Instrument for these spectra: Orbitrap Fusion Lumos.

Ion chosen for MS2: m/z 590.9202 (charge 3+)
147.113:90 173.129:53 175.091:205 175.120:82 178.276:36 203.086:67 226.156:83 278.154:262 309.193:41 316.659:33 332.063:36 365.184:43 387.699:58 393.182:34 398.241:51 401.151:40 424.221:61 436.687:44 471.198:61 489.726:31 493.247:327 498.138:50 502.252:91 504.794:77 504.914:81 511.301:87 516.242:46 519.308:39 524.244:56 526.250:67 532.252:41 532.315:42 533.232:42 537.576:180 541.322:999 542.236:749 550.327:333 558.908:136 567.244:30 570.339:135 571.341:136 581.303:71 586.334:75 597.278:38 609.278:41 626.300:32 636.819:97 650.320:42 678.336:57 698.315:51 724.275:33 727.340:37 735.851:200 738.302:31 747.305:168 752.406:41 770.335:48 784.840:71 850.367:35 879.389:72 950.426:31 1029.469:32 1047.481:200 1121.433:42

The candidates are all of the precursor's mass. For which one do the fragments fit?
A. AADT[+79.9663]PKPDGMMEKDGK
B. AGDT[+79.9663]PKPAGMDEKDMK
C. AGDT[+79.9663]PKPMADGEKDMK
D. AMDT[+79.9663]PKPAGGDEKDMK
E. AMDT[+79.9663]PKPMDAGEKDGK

D; AMDT[+79.9663]PKPAGGDEKDMK. For the b and y ions, the match counts are 2 for A, 7 for B, 7 for C, 15 for D and 10 for E.

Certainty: 0.99
Annotated peaks: 147.113 = y1; 175.091 = a2; 203.086 = b2; 278.154 = y2; 316.659 = y5-H2O²⁺; 393.182 = y3; 401.151 = b4-H3PO4; 524.244 = y10²⁺; 567.244 = y15³⁺; 626.300 = b6-H3PO4; 636.819 = y12²⁺; 650.320 = y5; 678.336 = y13-H3PO4²⁺; 698.315 = b14-H3PO4²⁺; 724.275 = b6; 735.851 = y14-H3PO4²⁺; 738.302 = b14-H2O²⁺; 747.305 = b14²⁺; 784.840 = y14²⁺; 850.367 = y15²⁺; 879.389 = y8; 950.426 = y9; 1029.469 = y10-H2O; 1047.481 = y10; 1121.433 = b11